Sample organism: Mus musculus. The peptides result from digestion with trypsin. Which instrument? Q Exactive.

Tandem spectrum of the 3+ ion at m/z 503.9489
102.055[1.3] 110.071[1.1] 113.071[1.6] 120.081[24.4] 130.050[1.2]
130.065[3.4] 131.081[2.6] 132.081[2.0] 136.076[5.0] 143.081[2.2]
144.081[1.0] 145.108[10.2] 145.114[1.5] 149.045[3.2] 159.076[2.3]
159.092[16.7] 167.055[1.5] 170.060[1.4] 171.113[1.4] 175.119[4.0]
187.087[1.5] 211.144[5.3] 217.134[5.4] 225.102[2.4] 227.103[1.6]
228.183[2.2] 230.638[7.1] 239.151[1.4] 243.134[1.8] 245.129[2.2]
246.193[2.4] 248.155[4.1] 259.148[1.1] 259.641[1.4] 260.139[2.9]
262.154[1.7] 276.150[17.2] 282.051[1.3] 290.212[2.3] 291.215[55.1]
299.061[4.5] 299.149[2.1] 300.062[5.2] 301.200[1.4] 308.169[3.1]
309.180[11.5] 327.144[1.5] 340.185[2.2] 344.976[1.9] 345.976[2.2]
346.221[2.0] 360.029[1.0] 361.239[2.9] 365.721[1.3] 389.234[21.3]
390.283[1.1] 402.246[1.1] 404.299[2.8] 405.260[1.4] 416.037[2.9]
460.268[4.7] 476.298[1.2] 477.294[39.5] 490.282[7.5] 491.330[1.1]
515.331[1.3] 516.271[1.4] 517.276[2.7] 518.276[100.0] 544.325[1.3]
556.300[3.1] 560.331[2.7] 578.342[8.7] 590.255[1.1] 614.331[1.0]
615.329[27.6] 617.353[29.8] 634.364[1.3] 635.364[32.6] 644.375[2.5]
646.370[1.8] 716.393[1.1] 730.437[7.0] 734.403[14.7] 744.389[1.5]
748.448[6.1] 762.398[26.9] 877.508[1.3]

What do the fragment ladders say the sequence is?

With a charge of 3+, the precursor at m/z 503.9489 amounts to 1508.825 Da as a neutral molecule.

Starting from water plus a proton (19.018), the y series reads from the C-terminus:
y1 291.215: +272.197 = K(+144.10)
y2 477.294: +186.079 = W
y3 578.342: +101.048 = T
y4 635.364: +57.022 = G
y5 748.448: +113.084 = L/I
Last y -> MH+ (whole peptide): 761.38 = a stretch that the mass alone does not identify

b series, read from the N-terminus, starting from a proton (1.007):
b1 276.150: +275.143 = M with the terminal +144.10
b2 389.234: +113.084 = L/I
b3 518.276: +129.042 = E
b4 615.329: +97.053 = P
b5 762.398: +147.069 = F

The assignment is [+144.1021]-MIEPFLGTWK[+144.1021], and calculation gives its mass as 1508.830 Da. The steps do not tell L from I, so the letters chosen there are not shown by the ladders.

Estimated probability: 0.99
Labelled peaks:
291.215 y1
477.294 y2
239.151 y2++
578.342 y3
635.364 y4
748.448 y5
276.150 b1
389.234 b2
518.276 b3
615.329 b4
762.398 b5
460.268 y2-NH3
230.638 y2-NH3++
560.331 y3-H2O
617.353 y4-H2O
309.180 y4-H2O++
730.437 y5-H2O
365.721 y5-H2O++
877.508 y6-H2O
744.389 b5-H2O
248.155 a1
361.239 a2
490.282 a3
734.403 a5
131.081 internal-GT-CO
159.076 internal-GT
171.113 internal-LG
217.134 internal-PF-CO
227.103 internal-EP
243.134 internal-IE
245.129 internal-PF
340.185 internal-IEP
102.055 imm E
120.081 imm F
159.092 imm W
145.108 intact tag